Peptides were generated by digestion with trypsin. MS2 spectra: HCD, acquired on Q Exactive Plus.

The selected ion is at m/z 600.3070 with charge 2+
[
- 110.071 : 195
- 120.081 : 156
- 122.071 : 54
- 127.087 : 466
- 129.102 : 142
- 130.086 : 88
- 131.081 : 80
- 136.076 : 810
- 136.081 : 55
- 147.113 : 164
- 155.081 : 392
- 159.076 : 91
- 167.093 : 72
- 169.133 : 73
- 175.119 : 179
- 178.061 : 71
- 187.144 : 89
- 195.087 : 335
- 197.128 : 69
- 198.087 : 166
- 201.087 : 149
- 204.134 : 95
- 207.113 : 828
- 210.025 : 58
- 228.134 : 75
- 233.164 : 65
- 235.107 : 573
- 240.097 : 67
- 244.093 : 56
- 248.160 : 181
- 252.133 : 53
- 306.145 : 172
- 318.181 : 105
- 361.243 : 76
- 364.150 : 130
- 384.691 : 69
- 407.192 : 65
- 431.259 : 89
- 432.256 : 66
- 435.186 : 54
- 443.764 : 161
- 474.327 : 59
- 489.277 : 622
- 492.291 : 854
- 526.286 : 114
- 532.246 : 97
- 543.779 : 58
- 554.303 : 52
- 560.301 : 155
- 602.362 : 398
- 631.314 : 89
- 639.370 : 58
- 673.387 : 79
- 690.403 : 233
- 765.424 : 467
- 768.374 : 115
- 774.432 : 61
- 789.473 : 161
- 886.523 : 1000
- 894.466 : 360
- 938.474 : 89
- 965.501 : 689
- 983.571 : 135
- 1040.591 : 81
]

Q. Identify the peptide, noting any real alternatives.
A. AYAEYLGGSLR
Conf.: 99%

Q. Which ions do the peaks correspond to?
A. 175.119: y1, 432.256: y4, 489.277: y5, 602.362: y6, 765.424: y7, 894.466: y8, 965.501: y9, 235.107: b2, 306.145: b3, 435.186: b4, 207.113: a2, 407.192: a4, 201.087: AE internal, 228.134: LGG internal, 364.150: YAE internal, 136.076: imm(Y)

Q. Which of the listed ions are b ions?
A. b2, b3 and b4.

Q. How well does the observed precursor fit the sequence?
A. Compared with the calculated m/z (600.3064), the error amounts to +1.0 ppm.

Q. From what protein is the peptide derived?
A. Protein-serine/threonine kinase (BCKDK, A0A5G2QFT3), residues 416 to 426 (other genes whose proteins hold it: 4).